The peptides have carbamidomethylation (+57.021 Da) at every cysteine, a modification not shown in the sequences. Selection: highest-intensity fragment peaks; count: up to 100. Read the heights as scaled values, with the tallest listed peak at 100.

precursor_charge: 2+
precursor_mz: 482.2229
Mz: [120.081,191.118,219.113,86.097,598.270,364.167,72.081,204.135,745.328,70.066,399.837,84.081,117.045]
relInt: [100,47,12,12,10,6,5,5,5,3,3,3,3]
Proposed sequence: AFFSFCGK [almost certain]
Chemical formula: C46H62N10O11S
Intensity explained: 88%
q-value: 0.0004
Neutral mass: 962.431 Da
Peak labels: 120.081: F immonium | 191.118: a2 | 219.113: b2 | 598.270: y5 | 364.167: y3 | 204.135: y2 | 745.328: y6 | 84.081: K-NH3 immonium

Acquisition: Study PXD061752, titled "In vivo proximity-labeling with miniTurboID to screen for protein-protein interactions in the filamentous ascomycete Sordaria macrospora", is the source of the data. Source species: Sordaria macrospora. Proximity labeling (BioID) with a smaller miniTurboID biotin ligase was tested in the filamentous fungus Sordaria macrospora, using the STRIPAK interactor SCI1 as bait. Strains expressing SCI1-TurboID, SCI1-miniTurboID (complementing a sci1 deletion) or free TurboID (control) were grown in three biological replicates, and biotinylated proteins were enriched and identified by label-free LC-MS. Conditions of this sample: material: mycelium, biotin affinity-enriched proteins; medium: Biomalt maize medium. Protease for the digest: trypsin. The experiment used Q Exactive HF as its mass spectrometer. Peaks come from MaxQuant's processed lists, in which most multiply charged fragments are given as 1+.